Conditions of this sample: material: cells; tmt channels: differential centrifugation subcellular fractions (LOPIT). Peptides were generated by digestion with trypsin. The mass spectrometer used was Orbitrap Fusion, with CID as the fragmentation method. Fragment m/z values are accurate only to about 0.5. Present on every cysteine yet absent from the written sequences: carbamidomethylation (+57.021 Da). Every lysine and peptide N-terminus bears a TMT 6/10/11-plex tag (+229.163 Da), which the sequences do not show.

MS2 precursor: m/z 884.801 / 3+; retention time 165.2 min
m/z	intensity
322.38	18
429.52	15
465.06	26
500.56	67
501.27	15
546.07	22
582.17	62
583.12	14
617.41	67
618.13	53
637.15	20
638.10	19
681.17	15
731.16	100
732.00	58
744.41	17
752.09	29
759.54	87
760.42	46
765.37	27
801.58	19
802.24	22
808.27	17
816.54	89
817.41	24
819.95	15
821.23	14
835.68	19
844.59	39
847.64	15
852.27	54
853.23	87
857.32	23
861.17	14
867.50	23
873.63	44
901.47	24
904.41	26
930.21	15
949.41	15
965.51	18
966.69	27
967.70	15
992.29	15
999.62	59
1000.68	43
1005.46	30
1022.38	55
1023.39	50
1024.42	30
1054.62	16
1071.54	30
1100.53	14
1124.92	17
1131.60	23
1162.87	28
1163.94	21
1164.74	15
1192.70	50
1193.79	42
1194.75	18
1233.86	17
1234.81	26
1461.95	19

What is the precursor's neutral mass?
With 1.00728 as the proton mass, (m/z − 1.00728) × 3 = 2651.381 Da.

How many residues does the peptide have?
Number of residues: 23.

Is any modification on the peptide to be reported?
No.

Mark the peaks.
| m/z | ion |
|---|---|
| 322.38 | y2 +FR |
| 637.15 | y5 +DEA |
| 765.37 | y6 +Q |
| 852.27 | y7 +S |
| 965.51 | y8 +L |
| 1022.38 | y9 +G |
| 1192.70 | y11 +GI |
| 744.41 | b5 |
| 999.62 | b8 +LAA |
| 1162.87 | b9 +Y |
| 1233.86 | b10 +A |
| 731.16 | b12++ +QV |
| 759.54 | b13++ +G |
| 844.59 | b15++ +IG |
| 901.47 | b16++ +L |
| 835.68 | b15-H2O++ |
| 1000.68 | b8 13C |
| 1163.94 | b9 13C |
| 1193.79 | y11 13C |

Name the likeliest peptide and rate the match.
- NTLADLAAYAQVGIGLSQDEAFR	99%

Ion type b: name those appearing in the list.
b5, b8, b9, b10, b12, b13, b15 and b16.

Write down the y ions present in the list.
y2, y5, y6, y7, y8, y9 and y11.